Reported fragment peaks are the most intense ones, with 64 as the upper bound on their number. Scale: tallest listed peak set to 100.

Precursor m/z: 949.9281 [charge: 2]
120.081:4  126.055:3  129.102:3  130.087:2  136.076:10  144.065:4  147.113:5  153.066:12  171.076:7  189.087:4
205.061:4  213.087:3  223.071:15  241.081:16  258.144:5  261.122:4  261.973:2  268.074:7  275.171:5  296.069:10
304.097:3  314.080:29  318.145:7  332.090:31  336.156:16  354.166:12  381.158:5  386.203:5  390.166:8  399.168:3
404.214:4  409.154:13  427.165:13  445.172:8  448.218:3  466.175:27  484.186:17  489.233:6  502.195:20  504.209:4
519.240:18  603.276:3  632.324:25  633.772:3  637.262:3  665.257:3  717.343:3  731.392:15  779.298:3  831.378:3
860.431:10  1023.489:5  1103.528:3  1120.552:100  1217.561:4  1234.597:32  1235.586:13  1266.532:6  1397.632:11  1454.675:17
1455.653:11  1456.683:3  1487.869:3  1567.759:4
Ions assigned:
y_1: 147.11
y_2: 275.17
y_3: 404.21
y_4: 519.24
y_5: 632.32
y_6: 731.39
y_7: 860.43
y_8: 1023.49
y_9: 1120.55
y_10: 1234.60
y_12: 1454.68
y_13: 1567.76
b_2: 332.09
b_3: 445.17
b_4: 502.20
b_5: 665.26
b_6: 779.30
y_1-H2O: 129.10
y_1-NH3: 130.09
y_2-NH3: 258.14
y_3-H2O: 386.20
y_9-NH3: 1103.53
y_10-NH3: 1217.56
b_2-H2O: 314.08
b_3-H2O: 427.17
b_4-H2O: 484.19
a_1: 144.07
a_2: 304.10
a_5: 637.26
PY internal: 261.12
PYE internal: 390.17
LGYN internal: 448.22
PYEV internal: 489.23
NPYE internal: 504.21
PYEVLD internal: 717.34
immonium Y: 136.08
Best hit: (+42.01)-EC(+57.02)LGYNPYEVLDEQK, favoured

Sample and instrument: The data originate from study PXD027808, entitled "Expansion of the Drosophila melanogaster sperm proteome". Source species: Drosophila melanogaster. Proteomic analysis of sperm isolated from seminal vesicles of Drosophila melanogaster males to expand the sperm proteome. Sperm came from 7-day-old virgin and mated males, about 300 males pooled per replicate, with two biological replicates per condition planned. Recorded for this sample: strain: w1118; material: sperm from seminal vesicles; time: 7 days old; medium: cornmeal medium. Proteins were cut into peptides with trypsin. The spectra were recorded on Q Exactive.